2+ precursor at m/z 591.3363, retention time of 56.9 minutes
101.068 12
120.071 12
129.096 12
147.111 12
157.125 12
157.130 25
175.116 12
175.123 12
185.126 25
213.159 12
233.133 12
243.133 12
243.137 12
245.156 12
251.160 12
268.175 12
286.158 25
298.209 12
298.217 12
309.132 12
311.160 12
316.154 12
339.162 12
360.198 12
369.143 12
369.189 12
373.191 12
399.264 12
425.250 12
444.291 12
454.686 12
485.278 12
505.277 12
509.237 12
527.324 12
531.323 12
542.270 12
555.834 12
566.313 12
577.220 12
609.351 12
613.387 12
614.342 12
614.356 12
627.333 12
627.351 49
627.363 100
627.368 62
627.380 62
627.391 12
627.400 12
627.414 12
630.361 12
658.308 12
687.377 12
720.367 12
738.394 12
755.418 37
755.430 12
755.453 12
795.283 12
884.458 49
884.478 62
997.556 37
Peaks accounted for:
175.116: y1 +R
627.363: y6
755.418: y7 +Q
884.458: y8 +E
997.556: y9 +L
185.126: b2 +AL
298.209: b3 +L
738.394: y7-NH3
Matches: {"ALLEQPNGLAR": 0.95}
Modifications: none; Error: +1.4 ppm; Bonds covered: 5 of 10; Protein match: Clp R domain-containing protein (CHLRE_02g090850v5, A0A2K3E193); Location: 135-145; Species: Chlamydomonas reinhardtii; Neutral mass: 1180.658 Da; Residues whose order the peaks leave open: A1-L2, P6-A10

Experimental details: Organism of origin: Chlamydomonas reinhardtii. Peptides were produced with trypsin as the protease. Acquisition instrument: TripleTOF 5600.